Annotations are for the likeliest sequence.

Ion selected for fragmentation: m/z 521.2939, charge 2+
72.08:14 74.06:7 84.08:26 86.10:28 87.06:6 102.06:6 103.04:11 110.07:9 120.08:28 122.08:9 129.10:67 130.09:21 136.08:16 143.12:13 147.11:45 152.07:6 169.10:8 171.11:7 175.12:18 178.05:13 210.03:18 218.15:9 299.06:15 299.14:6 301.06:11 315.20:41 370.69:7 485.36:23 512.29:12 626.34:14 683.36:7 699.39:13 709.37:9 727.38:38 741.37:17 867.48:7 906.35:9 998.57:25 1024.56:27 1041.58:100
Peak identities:
ion	m/z
y1	147.11
y2	218.15
y3	315.20
b4	512.29
b5	626.34
b6	727.38
y1-H2O	129.10
y1-NH3	130.09
b6-H2O	709.37
a6	699.39
parent	1041.58
immonium T	74.06
immonium K-NH3	84.08
immonium L/I	86.10
immonium N	87.06
Suggested sequence: [Carbamyl]-RQLANTPAK - 80%; other - 20%
Measured neutral mass: 1040.573 Da

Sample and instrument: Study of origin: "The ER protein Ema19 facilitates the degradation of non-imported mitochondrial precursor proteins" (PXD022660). The study covers Chlamydomonas reinhardtii and Saccharomyces cerevisiae. Sample details: material: cell lysate; medium: full medium with 2% glucose; extract: GFP-Trap co-immunoprecipitation, on-bead tryptic digest. Protein digestion was performed with trypsin. Tandem mass spectra were obtained on Q Exactive HF. Where isotope peaks gave a fragment's charge, it was converted to its singly charged m/z.